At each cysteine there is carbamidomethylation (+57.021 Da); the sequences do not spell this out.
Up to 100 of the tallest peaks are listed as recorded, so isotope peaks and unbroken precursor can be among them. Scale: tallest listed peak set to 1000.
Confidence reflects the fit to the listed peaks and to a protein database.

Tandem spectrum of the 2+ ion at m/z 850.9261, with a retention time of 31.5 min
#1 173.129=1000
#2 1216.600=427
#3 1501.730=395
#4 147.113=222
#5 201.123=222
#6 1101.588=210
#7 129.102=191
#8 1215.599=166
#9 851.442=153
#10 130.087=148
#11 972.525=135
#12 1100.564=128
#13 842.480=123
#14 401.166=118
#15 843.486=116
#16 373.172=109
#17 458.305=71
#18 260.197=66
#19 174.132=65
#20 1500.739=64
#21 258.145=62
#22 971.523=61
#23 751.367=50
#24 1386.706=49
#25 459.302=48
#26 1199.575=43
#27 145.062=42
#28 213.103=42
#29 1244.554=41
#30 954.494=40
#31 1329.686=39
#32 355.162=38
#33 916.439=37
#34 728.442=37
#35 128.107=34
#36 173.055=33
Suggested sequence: SLNGIDEEN[+0.9840]NRPTLK
Conf.: favoured
Alternative assignments: SLNGIDEENN[+0.9840]RPTLK [outside chance]
Protein: 30S ribosomal protein S9 (rpsI, A0ACD4B938)
Protein positions: 116-130
Precursor neutral mass: 1699.838 Da
What each peak is for the first candidate:
* 147.11 = y1
* 260.20 = y2
* 458.31 = y4
* 728.44 = y6
* 972.53 = y8
* 1216.60 = y10
* 1329.69 = y11
* 1386.71 = y12
* 1500.74 = y13
* 201.12 = b2
* 129.10 = y1-H2O
* 130.09 = y1-NH3
* 954.49 = y8-H2O
* 1199.58 = y10-NH3
* 355.16 = b4-NH3
* 173.13 = a2
* 174.13 = a2 isotope

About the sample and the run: The analysed material came from Microbacterium sp. Experimental condition: strain: HG3. Proteins were digested with trypsin. Tandem mass spectra were obtained on Q Exactive HF.